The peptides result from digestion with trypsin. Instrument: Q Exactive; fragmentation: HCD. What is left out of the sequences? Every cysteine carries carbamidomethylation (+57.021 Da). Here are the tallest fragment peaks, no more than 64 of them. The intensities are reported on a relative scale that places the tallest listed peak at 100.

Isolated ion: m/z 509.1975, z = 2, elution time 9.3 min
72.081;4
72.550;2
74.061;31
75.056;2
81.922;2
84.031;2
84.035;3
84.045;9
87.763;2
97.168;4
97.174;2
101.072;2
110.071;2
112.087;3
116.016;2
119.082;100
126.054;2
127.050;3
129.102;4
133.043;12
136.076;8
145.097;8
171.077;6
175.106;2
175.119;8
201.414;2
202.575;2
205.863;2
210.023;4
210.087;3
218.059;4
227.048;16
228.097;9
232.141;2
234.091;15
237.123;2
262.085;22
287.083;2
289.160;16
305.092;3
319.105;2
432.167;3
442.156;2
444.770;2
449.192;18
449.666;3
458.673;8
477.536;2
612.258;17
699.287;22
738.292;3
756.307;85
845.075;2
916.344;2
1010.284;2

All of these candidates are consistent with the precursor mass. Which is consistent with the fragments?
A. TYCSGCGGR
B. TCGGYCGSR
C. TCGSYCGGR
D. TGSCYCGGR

The answer is C. The b and y ions that match come to 6 for A, 7 for B, 11 for C and 7 for D.

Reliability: confident
Peak labels: 175.119 y1, 232.141 y2, 289.160 y3, 449.192 y4, 612.258 y5, 699.287 y6, 756.307 y7, 916.344 y8, 458.673 y8^2, 262.085 b2, 319.105 b3, 432.167 y4-NH3, 738.292 y7-H2O, 449.666 y8-H2O^2, 74.061 a1, 234.091 a2, 218.059 internal-CG, 287.083 internal-CGS-H2O, 305.092 internal-CGS, 112.087 imm R-NH3, 133.043 imm C(cam), 136.076 imm Y